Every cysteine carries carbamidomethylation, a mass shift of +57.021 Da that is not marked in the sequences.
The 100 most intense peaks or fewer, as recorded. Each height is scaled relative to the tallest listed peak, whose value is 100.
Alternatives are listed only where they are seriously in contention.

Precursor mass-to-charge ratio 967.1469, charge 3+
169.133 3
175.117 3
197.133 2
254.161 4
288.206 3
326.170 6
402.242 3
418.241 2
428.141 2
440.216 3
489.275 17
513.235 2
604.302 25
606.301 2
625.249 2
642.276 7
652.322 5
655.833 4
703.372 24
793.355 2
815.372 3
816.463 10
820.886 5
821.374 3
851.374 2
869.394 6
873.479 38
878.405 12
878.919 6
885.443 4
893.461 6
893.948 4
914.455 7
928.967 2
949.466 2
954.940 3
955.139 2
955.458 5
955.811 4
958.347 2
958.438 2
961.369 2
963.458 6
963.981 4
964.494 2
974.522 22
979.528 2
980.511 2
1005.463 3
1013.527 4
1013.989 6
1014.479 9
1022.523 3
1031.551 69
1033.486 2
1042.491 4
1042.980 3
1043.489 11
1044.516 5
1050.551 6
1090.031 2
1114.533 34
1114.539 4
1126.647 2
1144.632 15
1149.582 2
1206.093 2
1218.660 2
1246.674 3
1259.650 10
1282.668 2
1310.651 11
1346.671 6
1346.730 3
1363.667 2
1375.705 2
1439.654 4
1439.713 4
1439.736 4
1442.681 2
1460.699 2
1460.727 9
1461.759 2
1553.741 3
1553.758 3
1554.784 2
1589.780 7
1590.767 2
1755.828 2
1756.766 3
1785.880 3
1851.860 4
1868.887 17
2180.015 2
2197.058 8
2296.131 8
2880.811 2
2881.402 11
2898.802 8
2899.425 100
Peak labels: 175.117 [y1 +R], 288.206 [y2 +I], 402.242 [y3 +N], 489.275 [y4 +S], 604.302 [y5 +D], 703.372 [y6 +V], 816.463 [y7 +L], 873.479 [y8 +G], 974.522 [y9 +T], 1031.551 [y10 +G], 1144.632 [y11 +L], 1259.650 [y12 +D], 1346.671 [y13 +S], 1460.727 [y14 +N], 1589.780 [y15 +E], 1785.880 [y17 +PV], 893.461 [y17 2+], 928.967 [y18 2+ +A], 254.161 [b2 +RP], 652.322 [b6], 815.372 [b7 +Y], 914.455 [b8 +V], 1043.489 [b9 +E], 1114.533 [b10 +A], 606.301 [b11 2+ +P], 1310.651 [b12 +V], 655.833 [b12 2+], 1439.713 [b13 +E], 1553.741 [b14 +N], 820.886 [b15 2+ +S], 1755.828 [b16 +D], 878.405 [b16 2+], 1868.887 [b17 +L], 963.458 [b18 2+ +G], 1013.989 [b19 2+ +T], 1042.491 [b20 2+ +G], 2197.058 [b21 +L], 2296.131 [b22 +V], 1206.093 [b23 2+ +D], 1013.527 [y10-H2O], 1363.667 [y26-NH3 2+], 1375.705 [b13-CH4SO], 869.394 [b16-H2O 2+], 1851.860 [b17-NH3], 954.940 [b18-NH3 2+], 1005.463 [b19-NH3 2+], 1033.486 [b20-H2O 2+], 2180.015 [b21-NH3], 1090.031 [b21-H2O 2+], 1282.668 [a12], 2899.425 [parent], 326.170 [int PVE], 440.216 [int PVEN], 642.276 [int PVENSD]
Top candidate: RPGPPM(+15.99)YVEAPVENSDLGTGLVDSNIR [99%]
Formula: C124H199N35O43S | Calculated monoisotopic mass: 2898.4182 Da | Bonds covered: 22 of 26 | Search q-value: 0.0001 | Measured neutral mass: 2898.419 Da | Stretches of unproven order: R1-P2, G3-M6

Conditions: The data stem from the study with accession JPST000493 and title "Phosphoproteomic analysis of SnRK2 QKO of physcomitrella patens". Sample details: organism: Physcomitrella patens. Digestion enzyme: trypsin. Acquisition instrument: TripleTOF 5600.